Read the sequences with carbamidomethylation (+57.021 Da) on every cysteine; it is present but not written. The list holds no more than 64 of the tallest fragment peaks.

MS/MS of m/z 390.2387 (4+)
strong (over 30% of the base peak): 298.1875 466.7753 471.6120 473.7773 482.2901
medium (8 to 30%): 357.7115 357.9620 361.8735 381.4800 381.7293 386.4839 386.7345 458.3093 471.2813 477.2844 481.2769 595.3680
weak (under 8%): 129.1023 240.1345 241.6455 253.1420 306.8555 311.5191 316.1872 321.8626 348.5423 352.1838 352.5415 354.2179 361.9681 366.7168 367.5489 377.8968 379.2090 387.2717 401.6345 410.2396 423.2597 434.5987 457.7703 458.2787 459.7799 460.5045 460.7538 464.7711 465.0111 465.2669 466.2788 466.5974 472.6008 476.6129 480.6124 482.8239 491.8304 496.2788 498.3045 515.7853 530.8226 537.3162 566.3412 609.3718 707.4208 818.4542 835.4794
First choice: KQGLAKSIHHARVL [99%]
Modified residues: none
Theoretical neutral mass: 1556.9263 Da
Precursor mass error: -0.4 ppm
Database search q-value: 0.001
Neutral mass: 1556.926 Da
Residues whose order the peaks leave open: G3-L4, R12-L14
Peak identities:
- 240.1345: b2-NH3
- 298.1875: y5++
- 311.5191: y8+++
- 321.8626: b9+++
- 354.2179: y9+++
- 366.7168: y6++
- 367.5489: b10+++
- 377.8968: y10+++
- 387.2717: y3
- 410.2396: b4-NH3
- 423.2597: y7++
- 434.5987: y12+++
- 457.7703: y8-H2O++
- 458.3093: y4
- 466.2788: internal KSIH
- 466.7753: y8++
- 473.7773: b9-NH3++
- 477.2844: y13+++
- 481.2769: b5-NH3
- 482.2901: b9++
- 498.3045: b5
- 530.8226: y9++
- 566.3412: y10++
- 595.3680: y5
- 609.3718: b6-NH3

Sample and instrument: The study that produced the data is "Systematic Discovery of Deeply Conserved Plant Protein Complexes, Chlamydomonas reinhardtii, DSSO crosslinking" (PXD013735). Species: Chlamydomonas reinhardtii. Sample details: run type: fraction series; strain: UTEX 90; material: whole-cell native extract; treatment: DSSO crosslinking (0.5 mM, 1 hour); extract: size exclusion chromatography fraction of native extract; fraction: SEC fraction 14. Proteins were proteolysed with chymotrypsin. Measured on Orbitrap Fusion Lumos (CID).